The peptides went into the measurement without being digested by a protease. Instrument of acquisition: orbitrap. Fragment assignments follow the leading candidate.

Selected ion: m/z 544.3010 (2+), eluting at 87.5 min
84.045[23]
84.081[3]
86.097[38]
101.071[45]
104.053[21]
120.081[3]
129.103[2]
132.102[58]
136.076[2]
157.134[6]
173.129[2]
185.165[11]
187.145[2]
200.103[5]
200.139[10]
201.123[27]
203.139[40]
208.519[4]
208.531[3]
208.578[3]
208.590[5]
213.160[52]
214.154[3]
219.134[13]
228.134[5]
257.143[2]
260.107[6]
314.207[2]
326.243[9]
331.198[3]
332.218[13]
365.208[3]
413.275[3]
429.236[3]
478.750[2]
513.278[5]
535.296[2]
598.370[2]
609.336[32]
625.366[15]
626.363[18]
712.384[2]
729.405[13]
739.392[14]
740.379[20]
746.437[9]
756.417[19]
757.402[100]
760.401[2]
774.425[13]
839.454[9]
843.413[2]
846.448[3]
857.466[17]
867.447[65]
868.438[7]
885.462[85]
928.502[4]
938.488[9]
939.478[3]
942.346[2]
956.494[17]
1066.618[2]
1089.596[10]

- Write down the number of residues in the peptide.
  It contains 9 residues.

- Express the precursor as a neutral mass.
  Neutral mass: 1086.587 Da; formula: (m/z − 1.00728) × 2.

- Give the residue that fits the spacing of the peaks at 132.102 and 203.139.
  The gap is 71.037, which matches alanine (A), residue mass 71.037.

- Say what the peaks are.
  132.102,y1
203.139,y2
331.198,y3
846.448,y7
513.278,b4
257.143,b4++
626.363,b5
757.402,b6
885.462,b7
956.494,b8
478.750,b8++
609.336,b5-NH3
739.392,b6-H2O
740.379,b6-NH3
867.447,b7-H2O
868.438,b7-NH3
938.488,b8-H2O
939.478,b8-NH3
101.071,a1
214.154,a2
598.370,a5
729.405,a6
857.466,a7
928.502,a8
535.296,p-H2O++
200.103,int. QA
260.107,int. MQ
84.045,imm(Q-NH3)
86.097,imm(L/I)
104.053,imm(M)

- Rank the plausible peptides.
  QIRDIMQAL
Est. probability: 99%

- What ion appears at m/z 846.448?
  The identity of the m/z 846.448 peak is y7: the last 7 residues (RDIMQAL), charge 1+.

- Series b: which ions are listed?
  b4, b5, b6, b7 and b8.

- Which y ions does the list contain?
  y1, y2, y3 and y7.

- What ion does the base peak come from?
  The signal at m/z 757.402 is annotated b6: the first 6 residues (QIRDIM), charge 1+.